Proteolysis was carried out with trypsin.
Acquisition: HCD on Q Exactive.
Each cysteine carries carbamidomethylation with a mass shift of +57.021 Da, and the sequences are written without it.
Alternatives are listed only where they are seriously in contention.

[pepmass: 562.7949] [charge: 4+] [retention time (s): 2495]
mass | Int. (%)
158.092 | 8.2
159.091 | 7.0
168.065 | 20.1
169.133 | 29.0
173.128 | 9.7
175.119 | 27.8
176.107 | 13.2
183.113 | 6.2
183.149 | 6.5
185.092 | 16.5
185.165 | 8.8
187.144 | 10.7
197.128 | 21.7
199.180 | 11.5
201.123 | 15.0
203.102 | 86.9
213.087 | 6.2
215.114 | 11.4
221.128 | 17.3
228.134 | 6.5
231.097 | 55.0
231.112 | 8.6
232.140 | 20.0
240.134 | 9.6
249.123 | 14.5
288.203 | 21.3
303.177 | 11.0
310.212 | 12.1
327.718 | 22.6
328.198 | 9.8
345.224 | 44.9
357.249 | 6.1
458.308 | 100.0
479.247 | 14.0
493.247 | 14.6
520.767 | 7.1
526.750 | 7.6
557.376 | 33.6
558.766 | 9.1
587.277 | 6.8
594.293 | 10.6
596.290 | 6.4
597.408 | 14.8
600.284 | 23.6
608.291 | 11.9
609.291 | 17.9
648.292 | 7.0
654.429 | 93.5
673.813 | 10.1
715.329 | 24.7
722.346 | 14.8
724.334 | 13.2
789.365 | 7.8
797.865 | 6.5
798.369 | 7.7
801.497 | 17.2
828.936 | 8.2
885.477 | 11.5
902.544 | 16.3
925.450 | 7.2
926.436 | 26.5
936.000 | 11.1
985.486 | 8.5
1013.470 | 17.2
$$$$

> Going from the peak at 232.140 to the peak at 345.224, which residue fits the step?
The peaks are 113.084 apart, matching leucine or isoleucine (L/I) with residue mass 113.084.

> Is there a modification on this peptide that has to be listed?
No reportable modification.

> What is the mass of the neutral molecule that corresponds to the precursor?
Using (m/z − 1.00728) × 4, the mass is 2247.150 Da.

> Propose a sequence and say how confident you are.
TEFTLNDRTHMTFPVLLGR (confidence 0.99)

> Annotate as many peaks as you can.
- 158.092: y1-NH3
- 169.133: int PV-CO
- 175.119: y1
- 197.128: int PV
- 203.102: a2
- 213.087: b2-H2O
- 215.114: y2-NH3
- 221.128: int FT-CO
- 228.134: int LN
- 231.097: b2
- 231.112: int FT-H2O
- 232.140: y2
- 249.123: int FT
- 310.212: int PVL
- 327.718: y6^2
- 328.198: y3-NH3
- 345.224: y3
- 458.308: y4
- 557.376: y5
- 608.291: b10^2
- 654.429: y6
- 673.813: b11^2
- 715.329: b12-H2O^2
- 724.334: b12^2
- 797.865: b13^2
- 798.369: b13^2 iso1
- 801.497: y7
- 828.936: y14^2
- 885.477: y15^2
- 902.544: y8
- 936.000: y16^2

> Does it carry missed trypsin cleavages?
Missed sites: 1, after R8.

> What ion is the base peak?
m/z 458.308: y4, the last 4 residues (LLGR), charge 1+.